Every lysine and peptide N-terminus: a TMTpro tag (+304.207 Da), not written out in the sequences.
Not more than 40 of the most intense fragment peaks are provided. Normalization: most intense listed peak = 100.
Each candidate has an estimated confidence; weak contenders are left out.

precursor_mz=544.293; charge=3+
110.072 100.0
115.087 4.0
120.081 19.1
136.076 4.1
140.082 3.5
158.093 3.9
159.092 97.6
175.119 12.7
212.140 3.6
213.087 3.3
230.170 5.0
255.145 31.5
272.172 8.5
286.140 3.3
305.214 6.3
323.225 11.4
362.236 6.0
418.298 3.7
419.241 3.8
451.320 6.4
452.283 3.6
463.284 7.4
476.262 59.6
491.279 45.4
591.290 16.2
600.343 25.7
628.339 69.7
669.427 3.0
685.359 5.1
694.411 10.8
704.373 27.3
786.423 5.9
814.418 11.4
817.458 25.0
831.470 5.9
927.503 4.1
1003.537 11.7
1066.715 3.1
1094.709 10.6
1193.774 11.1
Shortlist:
1) GQ(+0.98)HWLLDGFPR | 0.99
PTMs: deamidation on Q2 | Formula: C70[13C]7H112N18[15N]2O19 | Monoisotopic mass: 1629.8588 Da | Intensity explained: 86% | Source protein: Adenylate kinase 4, mitochondrial (AK4, P27144) | Protein positions: 82-92 | Species: Homo sapiens | Measured neutral mass: 1629.857 Da | Stretches of unproven order: none
Annotation:
y1	175.119
y2	272.172
y3	419.241
y4	476.262
y5	591.290
y6	704.373
y7	817.458
y8	1003.537
b1	362.236
b2	491.279
b3	628.339
b4	814.418
b5	927.503
y1-NH3	158.093
y2-NH3	255.145
a2	463.284
a3	600.343
a4	786.423
internal LDG	286.140
Imm-H	110.072
Imm-F	120.081
Imm-W	159.092
whole tag	305.214

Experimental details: Organism of origin: Homo sapiens. The study seeks molecular signatures of myocardial recovery (reverse remodeling) after left ventricular assist device support in heart failure. Paired pre- and post-LVAD myocardial samples from responders and non-responders, plus non-failing control hearts, were profiled by RNA-seq and TMT proteomics and phosphoproteomics, with follow-up in rodent cardiomyocytes and engineered heart tissues. Peptides were produced with trypsin as the protease. Measurements were performed with Q Exactive HF-X as the instrument. Fragments with a clear isotope pattern were recalculated as singly charged ions.